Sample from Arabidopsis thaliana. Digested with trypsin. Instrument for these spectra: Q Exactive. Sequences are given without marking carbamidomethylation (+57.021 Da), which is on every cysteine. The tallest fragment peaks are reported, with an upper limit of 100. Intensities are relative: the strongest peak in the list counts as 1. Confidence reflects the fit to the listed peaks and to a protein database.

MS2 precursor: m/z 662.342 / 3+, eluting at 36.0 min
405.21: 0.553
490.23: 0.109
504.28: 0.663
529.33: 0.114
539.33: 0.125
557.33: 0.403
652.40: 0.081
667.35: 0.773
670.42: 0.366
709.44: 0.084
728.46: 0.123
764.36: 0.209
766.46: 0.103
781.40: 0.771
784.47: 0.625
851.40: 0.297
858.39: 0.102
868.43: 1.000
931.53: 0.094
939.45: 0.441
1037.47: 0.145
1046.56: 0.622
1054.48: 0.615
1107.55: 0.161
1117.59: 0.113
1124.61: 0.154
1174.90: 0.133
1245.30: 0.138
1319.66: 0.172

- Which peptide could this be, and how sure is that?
  1) KIDTVLGGFDASNYVTER, probability 0.99

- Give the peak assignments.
  868.43 -> y7, 667.35 -> y5, 781.40 -> y6, 504.28 -> y4, 784.47 -> b8, 1046.56 -> b10, 1054.48 -> y9, 405.21 -> y3, 939.45 -> y8, 557.33 -> b5, 670.42 -> b6, 851.40 -> y7-NH3, 764.36 -> y14^2, 1037.47 -> y9-NH3, 539.33 -> b5-H2O, 1117.59 -> b11, 766.46 -> b8-H2O, 931.53 -> b9, 709.44 -> b7-H2O, 652.40 -> b6-H2O